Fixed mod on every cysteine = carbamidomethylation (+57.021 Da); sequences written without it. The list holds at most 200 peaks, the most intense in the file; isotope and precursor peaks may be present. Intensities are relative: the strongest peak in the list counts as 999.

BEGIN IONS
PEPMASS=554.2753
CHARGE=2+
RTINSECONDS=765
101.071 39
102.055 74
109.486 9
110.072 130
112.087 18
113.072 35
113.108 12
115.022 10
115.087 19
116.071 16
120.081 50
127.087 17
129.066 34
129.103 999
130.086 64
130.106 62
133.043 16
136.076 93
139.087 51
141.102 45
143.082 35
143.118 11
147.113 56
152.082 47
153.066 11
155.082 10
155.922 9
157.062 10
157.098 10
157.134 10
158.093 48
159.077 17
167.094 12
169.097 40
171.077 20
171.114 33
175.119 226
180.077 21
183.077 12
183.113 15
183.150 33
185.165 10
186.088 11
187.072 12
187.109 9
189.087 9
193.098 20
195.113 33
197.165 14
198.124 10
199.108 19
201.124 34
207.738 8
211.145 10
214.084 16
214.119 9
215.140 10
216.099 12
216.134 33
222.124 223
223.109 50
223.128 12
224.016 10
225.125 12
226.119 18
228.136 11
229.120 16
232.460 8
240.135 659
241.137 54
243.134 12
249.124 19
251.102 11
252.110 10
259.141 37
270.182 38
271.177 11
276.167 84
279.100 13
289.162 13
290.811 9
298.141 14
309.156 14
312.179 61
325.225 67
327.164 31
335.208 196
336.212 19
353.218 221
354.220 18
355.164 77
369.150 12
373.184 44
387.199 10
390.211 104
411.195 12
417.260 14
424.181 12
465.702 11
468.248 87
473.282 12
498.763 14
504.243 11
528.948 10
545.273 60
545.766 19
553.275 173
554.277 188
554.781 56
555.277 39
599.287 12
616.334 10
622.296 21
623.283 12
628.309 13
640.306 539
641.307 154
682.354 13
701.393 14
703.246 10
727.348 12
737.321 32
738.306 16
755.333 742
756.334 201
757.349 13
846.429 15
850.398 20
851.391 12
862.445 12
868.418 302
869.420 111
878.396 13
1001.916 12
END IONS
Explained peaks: y1 175.119, y2 276.167, y3 390.211, y5 640.306, y6 755.333, y7 868.418, y8++ 498.763, b2 240.135, b3 353.218, b4 468.248, y1-NH3 158.093, y2-NH3 259.141, y3-NH3 373.184, y5-H2O 622.296, y5-NH3 623.283, y6-H2O 737.321, y6-NH3 738.306, b2-H2O 222.124, b2-NH3 223.109, b3-H2O 335.208, a3 325.225, p-H2O++ 545.273, p-NH3++ 545.766, p++ 554.277, internal-ID-CO 201.124, internal-NT 216.099, internal-ID 229.120, internal-SY 251.102, imm. Q 101.071, imm. R-NH3 112.087, imm. Y 136.076, b2-H2O isotope 223.128, b2 isotope 241.137, b3-H2O isotope 336.212, b3 isotope 354.220, p++ isotope 554.781, y5 isotope 641.307, y6 isotope 756.334, y7 isotope 869.420
Putative IDs:
1. [Gln->pyro-Glu]-QKIDSYNTR (99%)
Modifications: cyclisation to pyroglutamate on the N-terminus | Molecular formula: C47H74N14O17 | Calculated monoisotopic mass: 1106.5356 Da | Precursor mass error: +0.4 ppm | Matched intensity: 60% | From protein: Ras association domain-containing protein 5 (RASSF5, Q8WWW0) | Residues: 213-221 | Taxon: Homo sapiens | Residues the ladder does not order: S5-Y6

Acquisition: Organism of origin: Homo sapiens. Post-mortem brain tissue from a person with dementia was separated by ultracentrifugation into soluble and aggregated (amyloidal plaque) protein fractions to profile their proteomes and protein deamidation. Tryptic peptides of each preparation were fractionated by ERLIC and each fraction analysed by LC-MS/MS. Conditions of this sample: run type: fraction series; material: post-mortem brain tissue; clinical group: dementia; fraction: ERLIC fraction 06. Proteolysis was carried out with trypsin. MS2 fragmentation method: HCD.